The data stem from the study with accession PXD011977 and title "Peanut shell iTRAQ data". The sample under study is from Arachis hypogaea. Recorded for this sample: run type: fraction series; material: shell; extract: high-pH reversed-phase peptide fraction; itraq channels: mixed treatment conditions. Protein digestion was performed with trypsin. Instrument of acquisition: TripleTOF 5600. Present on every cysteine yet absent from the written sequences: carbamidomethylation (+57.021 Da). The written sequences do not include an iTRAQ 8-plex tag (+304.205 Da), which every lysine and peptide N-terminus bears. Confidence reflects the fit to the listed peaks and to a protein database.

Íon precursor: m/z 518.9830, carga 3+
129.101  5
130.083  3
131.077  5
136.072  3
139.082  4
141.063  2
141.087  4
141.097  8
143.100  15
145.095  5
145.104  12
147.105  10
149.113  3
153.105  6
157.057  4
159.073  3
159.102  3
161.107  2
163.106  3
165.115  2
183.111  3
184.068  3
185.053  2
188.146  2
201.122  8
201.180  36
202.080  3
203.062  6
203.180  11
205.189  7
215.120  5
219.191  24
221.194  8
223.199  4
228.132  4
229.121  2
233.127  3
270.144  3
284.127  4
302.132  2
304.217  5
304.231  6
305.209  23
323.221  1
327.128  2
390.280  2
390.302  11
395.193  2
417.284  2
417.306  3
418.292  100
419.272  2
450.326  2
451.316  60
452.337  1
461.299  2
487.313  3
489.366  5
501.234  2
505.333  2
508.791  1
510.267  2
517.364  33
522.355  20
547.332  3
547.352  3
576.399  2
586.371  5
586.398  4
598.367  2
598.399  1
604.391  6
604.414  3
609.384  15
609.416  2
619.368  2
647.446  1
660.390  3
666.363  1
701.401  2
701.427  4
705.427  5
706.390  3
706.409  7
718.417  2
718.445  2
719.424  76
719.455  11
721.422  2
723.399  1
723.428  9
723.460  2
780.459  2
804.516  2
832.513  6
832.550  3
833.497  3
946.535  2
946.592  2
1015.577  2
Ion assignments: 451.316: y1 +K, 522.355: y2 +A, 609.384: y3 +S, 723.428: y4 +N, 418.292: b1 +L, 517.364: b2 +V, 604.391: b3 +S, 719.424: b4 +D, 832.513: b5 +L, 946.535: b6 +N, 505.333: y2-17, 705.427: y4-18, 706.409: y4-17, 586.398: b3-18, 701.401: b4-18, 1015.577: b7-18, 390.302: a1, 489.366: a2, 576.399: a3, 804.516: a5, 202.080: internal NS, 228.132: internal LN, 302.132: internal VSD, 305.209: cleaved tag
First choice: LVSDLNSAK (99%)
Mods: only the fixed ones
Explained intensity: 55%
From protein: Triosephosphate isomerase (Ahy_A06g028368, A0A445CR15)
Order not fixed by the main ion series: none